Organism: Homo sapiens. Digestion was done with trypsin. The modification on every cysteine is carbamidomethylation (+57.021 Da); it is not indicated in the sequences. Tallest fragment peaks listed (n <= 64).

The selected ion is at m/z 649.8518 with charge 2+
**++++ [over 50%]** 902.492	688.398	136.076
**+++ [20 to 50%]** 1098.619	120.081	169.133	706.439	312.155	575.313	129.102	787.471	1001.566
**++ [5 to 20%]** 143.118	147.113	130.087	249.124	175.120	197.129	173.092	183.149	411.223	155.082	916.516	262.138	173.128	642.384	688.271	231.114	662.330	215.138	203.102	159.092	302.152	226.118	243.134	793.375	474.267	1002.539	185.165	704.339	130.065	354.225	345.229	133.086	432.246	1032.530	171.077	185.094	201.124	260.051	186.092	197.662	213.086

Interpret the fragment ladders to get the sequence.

The neutral mass calculated from the precursor m/z 649.8518 and charge 2+ is 1297.689 Da.

y ladder, read from the C-terminal end, beginning with water plus a proton (19.018):
y1 175.120: +156.102 = R
y3 345.229: +170.109 = possibly A + V, or G + L/I
y4 474.267: +129.038 = maybe E
y5 575.313: +101.046 = T
y6 688.398: +113.085 = L/I
y7 787.471: +99.073 = V
y8 902.492: +115.021 = D
y9 1001.566: +99.074 = V
y10 1098.619: +97.053 = P
Difference between MH+ and the last y ion: 200.08 = possibly A + E

Result: <200.08>PVDVLT<129.038><170.109>R, incomplete where a mass is shown. L = Leu or Ile.

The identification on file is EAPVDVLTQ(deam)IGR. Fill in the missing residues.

The gap of 200.08 is EA, calculated 200.080.
The gap of 129.038 is Q(deam), calculated 129.043.
The gap of 170.109 is IG, calculated 170.106.
The whole peptide comes to 1297.688 Da, against 1297.689 measured.

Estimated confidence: 98%
What each peak is:
175.120,y1+
345.229,y3+
474.267,y4+
575.313,y5+
688.398,y6+
787.471,y7+
902.492,y8+
1001.566,y9+
1098.619,y10+
173.092,a2+
312.155,internal PVD
411.223,internal PVDV